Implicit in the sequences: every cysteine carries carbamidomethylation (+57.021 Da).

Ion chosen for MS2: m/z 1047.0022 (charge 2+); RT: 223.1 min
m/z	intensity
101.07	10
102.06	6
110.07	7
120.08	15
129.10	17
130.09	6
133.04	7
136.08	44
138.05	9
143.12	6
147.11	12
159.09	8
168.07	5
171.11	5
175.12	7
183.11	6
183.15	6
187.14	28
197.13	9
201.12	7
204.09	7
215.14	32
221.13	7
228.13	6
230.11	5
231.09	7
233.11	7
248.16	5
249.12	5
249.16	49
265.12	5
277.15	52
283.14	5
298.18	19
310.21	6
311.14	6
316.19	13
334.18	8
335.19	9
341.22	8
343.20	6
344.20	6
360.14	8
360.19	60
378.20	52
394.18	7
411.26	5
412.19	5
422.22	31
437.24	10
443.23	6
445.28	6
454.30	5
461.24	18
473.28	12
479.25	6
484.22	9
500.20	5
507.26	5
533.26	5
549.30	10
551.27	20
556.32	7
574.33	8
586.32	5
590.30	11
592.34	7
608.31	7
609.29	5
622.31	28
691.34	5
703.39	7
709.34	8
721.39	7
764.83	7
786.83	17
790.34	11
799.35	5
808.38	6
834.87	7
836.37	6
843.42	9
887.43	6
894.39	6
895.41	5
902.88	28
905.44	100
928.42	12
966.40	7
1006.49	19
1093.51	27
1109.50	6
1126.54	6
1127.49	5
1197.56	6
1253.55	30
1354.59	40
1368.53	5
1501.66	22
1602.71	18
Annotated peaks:
147.11  y1+ +K
248.16  y2+ +T
335.19  y3+ +S
422.22  y4+ +S
551.27  y5+ +E
622.31  y6+ +A
808.38  y7+ +W
905.44  y8+ +P
1006.49  y9+ +T
1093.51  y10+ +S
1253.55  y11+ +C
1354.59  y12+ +T
1501.66  y13+ +F
1602.71  y14+ +T
277.15  b2+ +YL
378.20  b3+ +T
129.10  y1-H2O+
130.09  y1-NH3+
533.26  y5-H2O+
887.43  y8-H2O+
360.19  b3-H2O+
473.28  b4-H2O+
574.33  b5-H2O+
721.39  b6-H2O+
249.16  a2+
187.14  internal LT-CO
197.13  internal LT-H2O
215.14  internal LT
221.13  internal TF-CO
249.12  internal TF
298.18  internal TLT-H2O
316.19  internal TLT
484.22  internal PWAE
102.06  imm. E
120.08  imm. F
133.04  imm. C(cam)
136.08  imm. Y
159.09  imm. W
Peptide: YLTLTFTCSTPWAESSTK - 0.99
Precursor error: +3.6 ppm | Share of listed intensity explained: 65% | Cleavages seen: 16 of 17 | Measured neutral mass: 2091.990 Da | Order not fixed by the main ion series: Y1-L2

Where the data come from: This one is from Homo sapiens. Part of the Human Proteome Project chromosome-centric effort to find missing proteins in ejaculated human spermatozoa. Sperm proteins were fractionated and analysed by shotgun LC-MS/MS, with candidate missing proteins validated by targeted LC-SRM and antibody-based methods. Sample conditions: material: ejaculated spermatozoa. Proteins were subjected to digestion with trypsin. Acquired with HCD fragmentation.